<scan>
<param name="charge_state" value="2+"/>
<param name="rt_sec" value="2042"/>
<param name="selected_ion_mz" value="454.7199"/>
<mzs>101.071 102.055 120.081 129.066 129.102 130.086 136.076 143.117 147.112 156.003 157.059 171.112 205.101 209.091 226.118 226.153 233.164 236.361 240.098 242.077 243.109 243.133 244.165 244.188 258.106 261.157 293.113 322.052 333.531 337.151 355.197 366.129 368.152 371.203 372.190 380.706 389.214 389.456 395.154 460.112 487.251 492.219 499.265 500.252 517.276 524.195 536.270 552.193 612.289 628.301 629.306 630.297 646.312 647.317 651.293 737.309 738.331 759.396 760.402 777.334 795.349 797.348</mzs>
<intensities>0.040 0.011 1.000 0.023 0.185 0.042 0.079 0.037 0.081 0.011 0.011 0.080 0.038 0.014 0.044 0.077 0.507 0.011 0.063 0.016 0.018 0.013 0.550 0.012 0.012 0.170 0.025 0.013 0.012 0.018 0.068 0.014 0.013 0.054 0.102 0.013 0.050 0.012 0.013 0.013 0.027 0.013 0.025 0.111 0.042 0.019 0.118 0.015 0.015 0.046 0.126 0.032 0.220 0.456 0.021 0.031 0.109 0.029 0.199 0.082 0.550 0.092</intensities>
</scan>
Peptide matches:
1. IGSDYEPK (high, 99%)
Formula: C40H61N9O15; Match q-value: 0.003; Protein: AT05261p (CG31652, Q58CJ1); Neutral mass: 907.425 Da; Order not fixed by the main ion series: Y5-E6
Peak assignments:
- imm(E), 102.06
- y1-H2O, 129.10
- y1-NH3, 130.09
- imm(Y), 136.08
- a2, 143.12
- y1, 147.11
- b2, 171.11
- y2-H2O, 226.15
- y2, 244.17
- y3-H2O, 355.20
- internal SDY, 366.13
- y4, 536.27
- y5, 651.29
- y6, 738.33
- y7-H2O, 777.33
- y7, 795.35

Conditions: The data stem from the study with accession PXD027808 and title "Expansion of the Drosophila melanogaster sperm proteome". Sampled organism(s): Drosophila melanogaster. Experimental condition: strain: w1118; material: sperm from seminal vesicles; time: 7 days old; medium: cornmeal medium. Digestion of the proteins employed trypsin. MS/MS acquired on Q Exactive.